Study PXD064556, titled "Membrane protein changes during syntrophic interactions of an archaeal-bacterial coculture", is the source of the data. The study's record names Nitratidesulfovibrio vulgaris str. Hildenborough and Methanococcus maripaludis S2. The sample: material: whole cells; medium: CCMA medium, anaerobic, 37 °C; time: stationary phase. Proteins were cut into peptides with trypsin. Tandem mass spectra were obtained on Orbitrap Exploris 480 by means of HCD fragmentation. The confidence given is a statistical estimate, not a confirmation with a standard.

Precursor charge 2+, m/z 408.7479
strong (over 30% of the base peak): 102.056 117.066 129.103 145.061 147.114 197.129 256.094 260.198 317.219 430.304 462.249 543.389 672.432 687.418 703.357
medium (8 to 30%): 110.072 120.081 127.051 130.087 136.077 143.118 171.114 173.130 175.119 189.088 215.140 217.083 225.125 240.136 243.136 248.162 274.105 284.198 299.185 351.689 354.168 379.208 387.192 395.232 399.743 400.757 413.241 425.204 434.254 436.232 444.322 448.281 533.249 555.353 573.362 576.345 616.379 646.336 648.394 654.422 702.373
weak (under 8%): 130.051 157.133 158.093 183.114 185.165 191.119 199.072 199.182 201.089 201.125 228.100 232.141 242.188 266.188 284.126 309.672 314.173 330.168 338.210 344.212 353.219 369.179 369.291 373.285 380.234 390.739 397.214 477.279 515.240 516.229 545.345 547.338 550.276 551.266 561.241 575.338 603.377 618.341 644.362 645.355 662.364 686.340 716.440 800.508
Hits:
* GSELLGLK (50%)
* GSELIGLK (50%)
Neutral mass: 815.481 Da
Peak assignments (best match): Imm-E 102.06 | a2 117.07 | b2-H2O 127.05 | y1-H2O 129.10 | y1-NH3 130.09 | internal-LG-CO 143.12 | b2 145.06 | y1 147.11 | internal-LG 171.11 | internal-SE-CO 189.09 | internal-SE-H2O 199.07 | internal-EL-CO 215.14 | internal-SE 217.08 | internal-EL-H2O 225.13 | y2-H2O 242.19 | internal-EL 243.14 | b3-H2O 256.09 | y2 260.20 | b3 274.11 | internal-LLG 284.20 | y3 317.22 | internal-SEL 330.17 | b4-H2O 369.18 | y7²⁺ 380.23 | b4 387.19 | prec-H2O²⁺ 399.74 | internal-ELLG 413.24 | y4 430.30 | y5 543.39 | y6-H2O 654.42 | y6 672.43